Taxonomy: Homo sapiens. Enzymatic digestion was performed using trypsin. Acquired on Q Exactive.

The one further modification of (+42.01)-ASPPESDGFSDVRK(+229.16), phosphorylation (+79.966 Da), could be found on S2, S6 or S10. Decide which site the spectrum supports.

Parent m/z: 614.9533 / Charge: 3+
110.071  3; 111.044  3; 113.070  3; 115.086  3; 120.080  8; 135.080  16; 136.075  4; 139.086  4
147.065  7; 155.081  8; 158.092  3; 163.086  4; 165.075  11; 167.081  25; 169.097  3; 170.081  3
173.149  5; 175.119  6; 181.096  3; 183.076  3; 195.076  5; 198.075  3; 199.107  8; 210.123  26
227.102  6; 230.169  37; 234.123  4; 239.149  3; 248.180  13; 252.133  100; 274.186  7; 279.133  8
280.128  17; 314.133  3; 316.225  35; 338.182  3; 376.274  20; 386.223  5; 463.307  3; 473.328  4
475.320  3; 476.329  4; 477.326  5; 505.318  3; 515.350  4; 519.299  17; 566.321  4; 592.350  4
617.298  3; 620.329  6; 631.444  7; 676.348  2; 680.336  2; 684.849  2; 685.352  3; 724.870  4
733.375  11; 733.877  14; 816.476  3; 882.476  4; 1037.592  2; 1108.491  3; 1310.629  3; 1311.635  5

The evidence from y9^2+ at 620.329, y10^2+ at 684.849 and y11^2+ at 733.375 fits S2 and not S6. Judged by y7^2+ at 519.299, y9^2+ at 620.329 and y11^2+ at 733.375, the fit is to S2 and not to S10. Answer: S2 ((+42.01)-AS(+79.97)PPESDGFSDVRK(+229.16)).

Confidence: 0.99
Peak annotations:
230.169 → tag ion
316.225 → y3^2+
376.274 → y1
519.299 → y7^2+
280.128 → b3-H3PO4
733.877 → y11^2+ isotope
733.375 → y11^2+
120.080 → Imm-F
631.444 → y3
620.329 → y9^2+
515.350 → y2-NH3
685.352 → y10^2+ isotope
314.133 → int. PES
183.076 → b2-H3PO4
816.476 → y5-NH3
1037.592 → y7
684.849 → y10^2+